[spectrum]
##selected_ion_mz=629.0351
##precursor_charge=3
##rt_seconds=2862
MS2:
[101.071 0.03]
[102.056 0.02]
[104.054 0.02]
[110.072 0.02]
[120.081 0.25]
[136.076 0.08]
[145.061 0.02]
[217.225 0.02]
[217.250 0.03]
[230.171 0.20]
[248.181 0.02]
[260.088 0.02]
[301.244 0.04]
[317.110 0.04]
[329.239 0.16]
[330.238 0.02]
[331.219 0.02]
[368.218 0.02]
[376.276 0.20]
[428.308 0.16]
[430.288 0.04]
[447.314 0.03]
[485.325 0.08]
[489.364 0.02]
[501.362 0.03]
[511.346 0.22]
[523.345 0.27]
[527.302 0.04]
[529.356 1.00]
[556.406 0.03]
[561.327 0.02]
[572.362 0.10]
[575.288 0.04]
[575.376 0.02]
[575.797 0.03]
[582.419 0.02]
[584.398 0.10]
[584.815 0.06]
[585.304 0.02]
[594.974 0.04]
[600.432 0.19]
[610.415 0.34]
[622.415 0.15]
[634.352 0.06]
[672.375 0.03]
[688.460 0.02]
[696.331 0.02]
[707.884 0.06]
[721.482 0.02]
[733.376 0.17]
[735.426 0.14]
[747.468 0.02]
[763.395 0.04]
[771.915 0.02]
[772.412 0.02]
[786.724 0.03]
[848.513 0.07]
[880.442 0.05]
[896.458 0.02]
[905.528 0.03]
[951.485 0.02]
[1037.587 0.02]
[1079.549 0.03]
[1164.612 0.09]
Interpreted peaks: {"y(1) +K[+229.1629]": 376.276, "y(2) +F": 523.345, "y(3) +V": 622.415, "y(4) +V": 721.482, "y(8)": 1037.587, "b(1) +[+229.1629]-T": 331.219, "b(3) +LQ": 572.362, "b(4) +Y": 735.426, "b(5) +L": 848.513, "b(6) +G": 905.528, "b(9) +SGD": 1164.612, "int(SGD)": 260.088, "int(GSGD)": 317.110, "Imm-Q": 101.071, "Imm-F": 120.081, "Imm-Y": 136.076, "cleaved tag": 230.171}
Top candidate: [+229.1629]-TLQYLGSGDVVFK[+229.1629] - 99%
Modified residues: a TMT 6/10/11-plex tag on the N-terminus and a TMT 6/10/11-plex tag on K13 | Chemical formula: C82[13C]8H143N17[15N]2O24 | Calculated mass: 1884.0762 Da | Precursor mass error: +3.8 ppm | Matched intensity: 33% | Bond coverage: 9 of 12 | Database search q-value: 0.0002 | From protein: Small ribosomal subunit protein mS25 (Mrps25, Q4QR80) | Species: Rattus norvegicus | Precursor neutral mass: 1884.083 Da

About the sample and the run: The sample material stems from Rattus norvegicus. Sample details: material: adenohypophysis; multiplexed conditions: negative control and GnRH (gonadorelin) treated. The digesting enzyme was trypsin. Instrument: Q Exactive HF; fragmentation: HCD.